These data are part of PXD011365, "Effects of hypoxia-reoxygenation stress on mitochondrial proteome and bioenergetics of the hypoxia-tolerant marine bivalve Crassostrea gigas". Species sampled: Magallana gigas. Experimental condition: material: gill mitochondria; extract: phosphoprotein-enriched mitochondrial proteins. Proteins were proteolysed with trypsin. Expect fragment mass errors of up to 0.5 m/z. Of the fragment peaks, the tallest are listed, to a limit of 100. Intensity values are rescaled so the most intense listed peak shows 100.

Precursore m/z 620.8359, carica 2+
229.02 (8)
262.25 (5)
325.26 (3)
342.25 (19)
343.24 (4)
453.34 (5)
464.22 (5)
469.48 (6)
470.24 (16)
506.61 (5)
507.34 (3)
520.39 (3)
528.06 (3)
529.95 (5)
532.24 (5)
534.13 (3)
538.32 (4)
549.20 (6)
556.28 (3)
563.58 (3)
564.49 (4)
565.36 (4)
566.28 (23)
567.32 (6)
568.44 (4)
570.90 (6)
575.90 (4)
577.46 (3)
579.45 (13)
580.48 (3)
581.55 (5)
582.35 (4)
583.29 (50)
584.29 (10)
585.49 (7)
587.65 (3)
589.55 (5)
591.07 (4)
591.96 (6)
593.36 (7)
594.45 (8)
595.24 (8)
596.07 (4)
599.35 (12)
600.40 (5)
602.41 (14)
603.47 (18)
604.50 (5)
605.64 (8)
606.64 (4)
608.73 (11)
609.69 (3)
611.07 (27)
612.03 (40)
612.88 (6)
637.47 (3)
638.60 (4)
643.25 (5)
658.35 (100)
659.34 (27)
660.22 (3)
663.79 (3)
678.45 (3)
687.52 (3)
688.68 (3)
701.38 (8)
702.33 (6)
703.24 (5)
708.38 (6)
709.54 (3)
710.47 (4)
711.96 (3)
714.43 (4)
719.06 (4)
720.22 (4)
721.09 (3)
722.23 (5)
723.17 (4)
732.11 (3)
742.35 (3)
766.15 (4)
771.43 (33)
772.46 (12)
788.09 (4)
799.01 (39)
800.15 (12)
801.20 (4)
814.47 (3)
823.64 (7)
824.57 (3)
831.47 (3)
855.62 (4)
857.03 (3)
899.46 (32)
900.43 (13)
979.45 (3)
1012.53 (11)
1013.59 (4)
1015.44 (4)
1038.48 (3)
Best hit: NNLQIPADISR
How sure: 0.99
Chemical formula: C52H89N17O18; Theoretical neutral mass: 1239.6571 Da; Precursor error: +0.1 ppm; Explained intensity: 47%; Bonds covered: 5 of 10; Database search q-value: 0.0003; Stretches of unproven order: P6-I9, S10-R11
Peaks accounted for: 658.35 [y6], 771.43 [y7 +I], 899.46 [y8 +Q], 1012.53 [y9 +L], 229.02 [b2 +NN], 342.25 [b3 +L], 470.24 [b4 +Q], 583.29 [b5 +I], 979.45 [b9], 565.36 [b5-18], 566.28 [b5-17], 612.03 [precursor-18(2+)], 567.32 [b5-17 M+1], 584.29 [b5 M+1], 659.34 [y6 M+1], 772.46 [y7 M+1], 900.43 [y8 M+1], 1013.59 [y9 M+1]